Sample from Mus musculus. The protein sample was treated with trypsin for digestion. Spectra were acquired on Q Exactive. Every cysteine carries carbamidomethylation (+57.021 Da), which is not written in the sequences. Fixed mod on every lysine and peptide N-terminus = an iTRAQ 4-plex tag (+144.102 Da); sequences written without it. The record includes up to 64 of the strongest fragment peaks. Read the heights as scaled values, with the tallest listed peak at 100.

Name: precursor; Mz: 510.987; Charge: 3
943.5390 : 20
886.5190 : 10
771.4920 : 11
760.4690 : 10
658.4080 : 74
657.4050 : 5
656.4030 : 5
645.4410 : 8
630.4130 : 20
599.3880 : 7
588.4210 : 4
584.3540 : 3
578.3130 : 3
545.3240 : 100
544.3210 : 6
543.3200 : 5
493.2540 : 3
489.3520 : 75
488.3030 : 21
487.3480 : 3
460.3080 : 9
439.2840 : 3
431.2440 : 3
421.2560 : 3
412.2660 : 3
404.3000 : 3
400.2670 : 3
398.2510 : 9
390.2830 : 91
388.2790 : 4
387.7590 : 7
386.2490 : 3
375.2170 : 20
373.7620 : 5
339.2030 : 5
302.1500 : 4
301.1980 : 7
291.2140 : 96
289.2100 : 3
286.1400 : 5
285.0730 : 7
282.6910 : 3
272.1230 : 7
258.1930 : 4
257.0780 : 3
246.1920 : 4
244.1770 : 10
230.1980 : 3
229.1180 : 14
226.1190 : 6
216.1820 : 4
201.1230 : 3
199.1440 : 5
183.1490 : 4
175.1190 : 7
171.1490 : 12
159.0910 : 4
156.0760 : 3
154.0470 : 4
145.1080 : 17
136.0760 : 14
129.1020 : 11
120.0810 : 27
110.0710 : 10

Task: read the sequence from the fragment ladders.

For the precursor at m/z 510.987 in charge state 3+, the neutral mass is 1529.939 Da.

The y ions, taken from the C-terminus, build up from water plus a proton (19.018):
y1 291.2140: +272.1962 = K(+144.10)
y2 390.2830: +99.0690 = V
y3 489.3520: +99.0690 = V
y4 588.4210: +99.0690 = V
y5 645.4410: +57.0200 = G
y6 760.4690: +115.0280 = D
Delta mass, final y ion to intact peptide (MH+): 770.48 = an open gap

b series, read from the N-terminus, beginning at a proton (1.007):
b1 244.1770: +243.1697 = V with the terminal +144.10
b2 375.2170: +131.0400 = M
b3 488.3030: +113.0860 = L/I
b4 545.3240: +57.0210 = G
b5 658.4080: +113.0840 = L/I
b6 771.4920: +113.0840 = L/I
b7 886.5190: +115.0270 = D
b8 943.5390: +57.0200 = G

Matched peptide: VMLGLLDGVVVK. Calculated mass: 1529.946 Da. The ladders do not distinguish L from I.

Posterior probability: 0.99
Fragment assignments: 291.21: y1+, 390.28: y2+, 489.35: y3+, 588.42: y4+, 645.44: y5+, 760.47: y6+, 386.25: y10+++, 244.18: b1+, 375.22: b2+, 488.30: b3+, 545.32: b4+, 658.41: b5+, 771.49: b6+, 886.52: b7+, 943.54: b8+, 216.18: a1+, 460.31: a3+, 630.41: a5+, 171.15: int VV-CO, 199.14: int VV, 201.12: int LD-CO, 229.12: int LD, 272.12: int DGV, 286.14: int LDG, 145.11: intact tag